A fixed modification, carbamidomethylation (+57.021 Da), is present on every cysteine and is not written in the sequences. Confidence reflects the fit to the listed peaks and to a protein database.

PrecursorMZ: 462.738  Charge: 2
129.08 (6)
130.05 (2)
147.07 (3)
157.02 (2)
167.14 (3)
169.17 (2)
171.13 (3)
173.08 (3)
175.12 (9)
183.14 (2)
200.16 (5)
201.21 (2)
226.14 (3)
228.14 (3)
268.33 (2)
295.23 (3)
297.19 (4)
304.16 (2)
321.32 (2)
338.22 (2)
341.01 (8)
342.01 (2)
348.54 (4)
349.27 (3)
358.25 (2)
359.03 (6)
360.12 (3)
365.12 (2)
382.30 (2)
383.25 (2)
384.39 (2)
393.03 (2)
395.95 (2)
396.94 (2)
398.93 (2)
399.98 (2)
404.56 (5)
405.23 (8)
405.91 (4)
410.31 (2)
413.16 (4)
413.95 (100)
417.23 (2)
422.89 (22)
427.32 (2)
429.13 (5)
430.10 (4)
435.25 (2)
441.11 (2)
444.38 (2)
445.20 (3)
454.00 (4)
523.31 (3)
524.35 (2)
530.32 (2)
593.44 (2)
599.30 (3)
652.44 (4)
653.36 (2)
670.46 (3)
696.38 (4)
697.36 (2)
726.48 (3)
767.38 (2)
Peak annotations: a1 129.08, y1 175.12, a2 200.16, b2 228.14, b3-98 297.19, y2 304.16, b4-98 410.31, p-98^2+ 413.95, y3 417.23, b5-98 523.31, y4 530.32, y5-98 599.30, b6-98 652.44, b6-98 isotope 653.36, y6-98 670.46
Top hit: RAS[Phospho]LLER [0.99]
Monoisotopic mass: 923.4590 Da
Matched intensity: 48%
Organism: Homo sapiens
Measured neutral mass: 923.461 Da
Order taken from the database: R1-A2

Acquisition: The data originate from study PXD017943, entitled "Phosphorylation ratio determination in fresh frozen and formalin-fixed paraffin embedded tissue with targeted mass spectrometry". organism=Homo sapiens. The sample: material: fresh frozen brain tissue; clinical group: normal brain. Recorded on Orbitrap Fusion Lumos. Fragment m/z values are accurate only to about 0.5.